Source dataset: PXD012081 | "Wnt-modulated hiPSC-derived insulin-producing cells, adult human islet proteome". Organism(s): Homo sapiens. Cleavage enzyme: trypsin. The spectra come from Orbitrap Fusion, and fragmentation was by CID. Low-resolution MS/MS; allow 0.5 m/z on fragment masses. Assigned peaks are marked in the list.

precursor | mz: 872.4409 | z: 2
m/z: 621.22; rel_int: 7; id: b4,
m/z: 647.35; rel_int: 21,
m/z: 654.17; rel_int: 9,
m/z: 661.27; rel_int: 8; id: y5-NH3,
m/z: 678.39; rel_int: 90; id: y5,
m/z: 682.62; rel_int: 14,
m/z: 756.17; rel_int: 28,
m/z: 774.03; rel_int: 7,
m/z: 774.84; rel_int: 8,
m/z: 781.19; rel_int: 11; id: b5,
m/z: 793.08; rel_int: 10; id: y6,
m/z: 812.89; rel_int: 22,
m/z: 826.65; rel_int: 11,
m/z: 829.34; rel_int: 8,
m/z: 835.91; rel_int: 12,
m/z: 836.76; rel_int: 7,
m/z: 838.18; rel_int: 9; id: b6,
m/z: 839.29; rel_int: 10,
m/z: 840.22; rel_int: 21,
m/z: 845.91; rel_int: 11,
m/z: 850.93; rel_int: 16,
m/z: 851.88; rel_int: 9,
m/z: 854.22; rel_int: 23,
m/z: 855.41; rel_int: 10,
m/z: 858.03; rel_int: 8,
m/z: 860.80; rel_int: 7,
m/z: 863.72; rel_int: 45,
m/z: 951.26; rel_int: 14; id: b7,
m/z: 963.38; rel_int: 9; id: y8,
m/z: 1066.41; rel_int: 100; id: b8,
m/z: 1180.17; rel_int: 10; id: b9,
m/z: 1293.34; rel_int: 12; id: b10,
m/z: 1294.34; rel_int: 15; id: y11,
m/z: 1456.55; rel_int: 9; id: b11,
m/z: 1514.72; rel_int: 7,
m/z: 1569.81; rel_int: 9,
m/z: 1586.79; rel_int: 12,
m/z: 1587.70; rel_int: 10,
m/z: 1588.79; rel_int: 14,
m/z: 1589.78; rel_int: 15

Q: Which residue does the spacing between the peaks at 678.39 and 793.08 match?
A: The interval measures 114.69 and matches aspartate (D), residue mass 115.03.

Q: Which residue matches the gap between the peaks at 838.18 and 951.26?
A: Measured gap 113.08 versus residue mass 113.08: a match to leucine or isoleucine (L/I).

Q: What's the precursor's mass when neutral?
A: In daltons, 1742.867, from (m/z − 1.00728) × 2.

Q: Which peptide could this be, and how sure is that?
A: [+229.1629]-GYGNC[+57.0215]GLDNLYLR
Confidence in the match: 99%

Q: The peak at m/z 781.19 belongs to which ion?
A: That's b5 at m/z 781.19, in other words the first 5 residues (GYGNC), charge 1+.

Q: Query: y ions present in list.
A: y5, y6, y8 and y11.

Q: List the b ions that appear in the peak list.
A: b4, b5, b6, b7, b8, b9, b10 and b11.